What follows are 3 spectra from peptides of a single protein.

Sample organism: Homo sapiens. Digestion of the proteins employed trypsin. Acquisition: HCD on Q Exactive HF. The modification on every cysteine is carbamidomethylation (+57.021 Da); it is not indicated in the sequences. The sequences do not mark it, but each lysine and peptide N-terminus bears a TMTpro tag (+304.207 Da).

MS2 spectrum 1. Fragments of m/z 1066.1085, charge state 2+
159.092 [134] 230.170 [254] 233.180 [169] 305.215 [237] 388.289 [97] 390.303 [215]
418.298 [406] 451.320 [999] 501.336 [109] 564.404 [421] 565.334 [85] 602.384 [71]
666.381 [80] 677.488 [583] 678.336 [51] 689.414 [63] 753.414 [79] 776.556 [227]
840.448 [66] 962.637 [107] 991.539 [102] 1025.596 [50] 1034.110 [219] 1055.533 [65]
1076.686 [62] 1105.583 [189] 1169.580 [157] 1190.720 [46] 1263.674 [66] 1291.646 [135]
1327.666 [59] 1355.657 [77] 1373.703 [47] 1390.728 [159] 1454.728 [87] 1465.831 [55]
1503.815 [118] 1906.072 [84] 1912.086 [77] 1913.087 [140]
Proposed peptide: LM[Oxidation]TSSTNNWVLIK (secure, 99%)
Labelled peaks: 159.092: W immonium, 305.215: tag ion, 390.303: a1, 418.298: b1, 451.320: y1, 501.336: b2-CH4SO, 564.404: y2, 565.334: b2, 602.384: b3-CH4SO, 666.381: b3, 677.488: y3, 689.414: b4-CH4SO, 753.414: b4, 776.556: y4, 840.448: b5, 962.637: y5, 991.539: b7-CH4SO, 1034.110: precursor-CH4SO++, 1055.533: b7, 1076.686: y6, 1105.583: b8-CH4SO, 1169.580: b8, 1190.720: y7, 1327.666: a9, 1355.657: b9, 1390.728: b10-CH4SO, 1454.728: b10, 1465.831: y10, 1503.815: b11-CH4SO

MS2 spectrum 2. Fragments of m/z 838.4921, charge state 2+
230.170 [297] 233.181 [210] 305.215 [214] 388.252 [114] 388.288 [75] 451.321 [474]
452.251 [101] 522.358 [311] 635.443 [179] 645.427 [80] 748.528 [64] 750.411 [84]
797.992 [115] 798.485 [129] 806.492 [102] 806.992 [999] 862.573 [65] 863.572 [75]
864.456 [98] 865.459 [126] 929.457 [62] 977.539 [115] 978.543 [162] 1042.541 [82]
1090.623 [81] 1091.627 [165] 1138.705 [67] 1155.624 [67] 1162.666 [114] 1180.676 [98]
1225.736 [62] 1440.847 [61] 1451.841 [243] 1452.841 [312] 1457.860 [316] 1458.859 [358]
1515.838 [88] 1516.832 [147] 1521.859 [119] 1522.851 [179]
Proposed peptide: M[Oxidation]SFQNLLAK (secure, 99%)
Labelled peaks: 305.215: tag ion, 451.321: y1, 452.251: b1, 522.358: y2, 635.443: y3, 748.528: y4, 750.411: b4-CH4SO, 806.492: precursor-CH4SO++, 862.573: y5, 864.456: b5-CH4SO, 977.539: b6-CH4SO, 1090.623: b7-CH4SO

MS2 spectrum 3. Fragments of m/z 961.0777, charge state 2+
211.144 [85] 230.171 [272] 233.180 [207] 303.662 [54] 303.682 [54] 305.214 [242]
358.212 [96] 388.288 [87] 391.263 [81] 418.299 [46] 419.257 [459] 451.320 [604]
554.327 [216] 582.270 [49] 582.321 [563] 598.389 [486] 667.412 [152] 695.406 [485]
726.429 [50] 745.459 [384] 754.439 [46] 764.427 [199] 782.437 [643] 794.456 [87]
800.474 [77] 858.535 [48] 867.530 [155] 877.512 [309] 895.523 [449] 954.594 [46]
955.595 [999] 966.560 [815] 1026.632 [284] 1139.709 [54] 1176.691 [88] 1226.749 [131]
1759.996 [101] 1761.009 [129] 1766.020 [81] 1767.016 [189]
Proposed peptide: NYLSLAPLFFK (secure, 99%)
Labelled peaks: 211.144: int(PL), 305.214: tag ion, 358.212: int(PLF), 391.263: a1, 419.257: b1, 451.320: y1, 554.327: a2, 582.321: b2, 598.389: y2, 667.412: a3, 695.406: b3, 745.459: y3, 754.439: a4, 764.427: b4-H2O, 782.437: b4, 858.535: y4, 867.530: a5, 877.512: b5-H2O, 895.523: b5, 955.595: y5, 966.560: b6, 1026.632: y6, 1139.709: y7, 1176.691: b8, 1226.749: y8

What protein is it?
AP-3 complex subunit delta-1 (AP3D1, O14617).

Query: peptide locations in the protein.
NYLSLAPLFFK (217-227), LMTSSTNNWVLIK (228-240), MSFQNLLAK (1079-1087).

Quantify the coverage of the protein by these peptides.
33/1153 residues (3%).